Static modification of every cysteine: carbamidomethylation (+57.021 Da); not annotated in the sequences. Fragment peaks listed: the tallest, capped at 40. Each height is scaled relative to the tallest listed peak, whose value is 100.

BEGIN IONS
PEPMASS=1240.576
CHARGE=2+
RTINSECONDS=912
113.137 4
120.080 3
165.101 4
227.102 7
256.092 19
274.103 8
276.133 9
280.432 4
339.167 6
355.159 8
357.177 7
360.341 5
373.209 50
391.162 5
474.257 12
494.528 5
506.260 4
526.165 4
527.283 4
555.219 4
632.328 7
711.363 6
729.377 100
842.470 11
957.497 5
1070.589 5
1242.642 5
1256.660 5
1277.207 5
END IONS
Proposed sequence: DASVFQDESNMSVLDIPSATPEK
Certainty: 90%
Competing matches: nothing close
PTMs: none; Monoisotopic mass: 2479.1424 Da; Backbone bonds with an ion: 9 of 22; Neutral mass: 2479.137 Da
Fragment matches: [(120.080, "imm. F"), (227.102, "int(PE)"), (256.092, "b3-H2O"), (274.103, "b3"), (276.133, "int(FQ)"), (355.159, "b4-H2O"), (357.177, "int(PSAT)"), (373.209, "y3"), (391.162, "int(FQD)"), (474.257, "y4"), (527.283, "y5-H2O"), (632.328, "y6"), (711.363, "y7-H2O"), (729.377, "y7"), (842.470, "y8"), (957.497, "y9"), (1070.589, "y10"), (1256.660, "y12")]

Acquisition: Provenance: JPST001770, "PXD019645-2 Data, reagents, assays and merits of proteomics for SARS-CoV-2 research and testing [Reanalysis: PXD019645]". The digest was prepared with trypsin. Spectrometer: Orbitrap Fusion Lumos.